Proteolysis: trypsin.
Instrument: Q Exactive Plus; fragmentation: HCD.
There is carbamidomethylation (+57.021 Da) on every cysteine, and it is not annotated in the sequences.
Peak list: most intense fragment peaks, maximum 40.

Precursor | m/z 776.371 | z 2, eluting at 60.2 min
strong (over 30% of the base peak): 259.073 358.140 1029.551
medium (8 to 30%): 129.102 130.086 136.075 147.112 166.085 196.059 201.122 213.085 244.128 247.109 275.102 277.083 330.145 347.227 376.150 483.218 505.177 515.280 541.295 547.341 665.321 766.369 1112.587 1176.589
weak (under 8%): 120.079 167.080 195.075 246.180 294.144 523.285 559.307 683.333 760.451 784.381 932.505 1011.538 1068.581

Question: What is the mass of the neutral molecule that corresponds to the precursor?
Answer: Computed: 1550.727 Da. Method: (m/z − 1.00728) × 2.

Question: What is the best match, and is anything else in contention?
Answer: EM[Oxidation]VM[Oxidation]PGDNVSITVK (prob. 0.99)

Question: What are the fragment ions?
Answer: y1 (147.112), y2 (246.180), y3 (347.227), y5 (547.341), y7 (760.451), y9 (932.505), y10 (1029.551), y10++ (515.280), y11 (1176.589), b2 (277.083), b3 (376.150), y1-H2O (129.102), y1-NH3 (130.086), y10-H2O (1011.538), y11-CH4SO (1112.587), b2-CH4SO (213.085), b2-H2O (259.073), b3-H2O (358.140), b4-H2O (505.177), int SI (201.122), int M[Oxidation]V (247.109), int PGDNV (483.218)

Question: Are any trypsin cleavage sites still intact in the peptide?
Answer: Count: 0.

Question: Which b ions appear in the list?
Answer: b2 and b3.

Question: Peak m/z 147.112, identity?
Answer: The signal at m/z 147.112 is annotated y1: the last residue (K), charge 1+.